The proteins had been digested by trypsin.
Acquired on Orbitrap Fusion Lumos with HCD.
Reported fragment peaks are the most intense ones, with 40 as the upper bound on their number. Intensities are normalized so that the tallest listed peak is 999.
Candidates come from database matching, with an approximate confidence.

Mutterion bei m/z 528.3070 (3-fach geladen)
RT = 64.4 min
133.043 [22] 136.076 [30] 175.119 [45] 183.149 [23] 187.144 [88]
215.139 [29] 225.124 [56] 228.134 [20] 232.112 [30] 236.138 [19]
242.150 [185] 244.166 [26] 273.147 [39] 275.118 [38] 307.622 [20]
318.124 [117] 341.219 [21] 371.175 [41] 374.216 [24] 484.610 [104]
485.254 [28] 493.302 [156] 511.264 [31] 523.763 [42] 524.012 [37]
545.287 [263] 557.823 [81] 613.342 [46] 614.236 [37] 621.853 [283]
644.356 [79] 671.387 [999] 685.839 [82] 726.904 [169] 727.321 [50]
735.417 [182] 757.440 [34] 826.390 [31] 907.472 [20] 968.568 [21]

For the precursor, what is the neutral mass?
1581.899 Da = 3 × (m/z − 1.00728).

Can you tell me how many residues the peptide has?
A total of 13 residues.

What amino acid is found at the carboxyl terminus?
R, that is, arginine.

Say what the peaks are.
175.119 [y1+ +R], 493.302 [y8++], 557.823 [y9++ +E], 621.853 [y10++ +Q], 671.387 [y11++ +V], 735.417 [y12++ +Q], 242.150 [b2+ +IQ], 341.219 [b3+ +V], 968.568 [y8-NH3+], 613.342 [y10-NH3++], 726.904 [y12-NH3++], 225.124 [b2-NH3+], 228.134 [internal QV]

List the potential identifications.
IQVQEPFTRPVLR
Reliability: near certain, 99%